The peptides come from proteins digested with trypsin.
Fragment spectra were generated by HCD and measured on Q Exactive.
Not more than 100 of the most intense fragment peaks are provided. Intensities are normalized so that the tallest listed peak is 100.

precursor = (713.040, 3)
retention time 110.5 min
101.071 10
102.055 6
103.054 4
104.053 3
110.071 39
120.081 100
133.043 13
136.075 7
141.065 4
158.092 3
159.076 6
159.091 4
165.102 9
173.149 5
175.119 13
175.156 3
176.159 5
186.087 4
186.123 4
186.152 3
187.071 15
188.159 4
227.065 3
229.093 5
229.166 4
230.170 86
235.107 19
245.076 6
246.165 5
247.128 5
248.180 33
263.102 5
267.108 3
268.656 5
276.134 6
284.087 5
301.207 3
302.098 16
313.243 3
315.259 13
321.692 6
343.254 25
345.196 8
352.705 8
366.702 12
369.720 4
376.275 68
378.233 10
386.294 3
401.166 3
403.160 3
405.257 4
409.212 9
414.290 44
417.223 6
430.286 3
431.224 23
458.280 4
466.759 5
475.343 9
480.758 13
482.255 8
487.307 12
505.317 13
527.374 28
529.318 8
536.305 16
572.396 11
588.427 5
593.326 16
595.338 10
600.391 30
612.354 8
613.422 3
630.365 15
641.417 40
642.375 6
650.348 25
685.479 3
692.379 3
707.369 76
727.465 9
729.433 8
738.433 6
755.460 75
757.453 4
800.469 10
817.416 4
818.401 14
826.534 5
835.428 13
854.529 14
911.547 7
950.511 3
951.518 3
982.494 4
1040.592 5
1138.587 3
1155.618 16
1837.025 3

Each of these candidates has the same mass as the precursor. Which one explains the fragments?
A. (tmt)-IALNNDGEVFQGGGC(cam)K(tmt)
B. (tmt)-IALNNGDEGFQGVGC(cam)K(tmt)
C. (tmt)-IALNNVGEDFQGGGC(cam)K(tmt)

(tmt)-IALNNVGEDFQGGGC(cam)K(tmt), listed as C. Count the b and y ions that match: 14 for A, 9 for B and 17 for C.

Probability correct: 0.99
Marked peaks:
  120.081 immonium F
  230.170 intact tag
  707.369 y5
  755.460 b5
  376.275 y1
  414.290 b2
  641.417 b4
  527.374 b3
  343.254 b1
  650.348 y4
  235.107 internal-DF-CO
  593.326 y3
  1155.618 b9
  536.305 y2
  302.098 internal-GED
  187.071 internal-GE
  818.401 y6-NH3
  854.529 b6
  835.428 y6
  315.259 a1
  133.043 immonium C(cam)
  101.071 immonium Q
  727.465 a5
  911.547 b7
  102.055 immonium E
  276.134 internal-FQ
  159.076 internal-GE-CO
  738.433 b5-NH3
  245.076 internal-ED
  284.087 internal-GED-H2O
  826.534 a6
  1040.592 b8
  229.093 internal-NN
  263.102 internal-DF
  268.656 y2²⁺
  982.494 y7
  186.087 internal-QG
  401.166 internal-VGED
  386.294 a2
  227.065 internal-ED-H2O
  158.092 internal-QG-CO
  613.422 a4
  1138.587 b9-NH3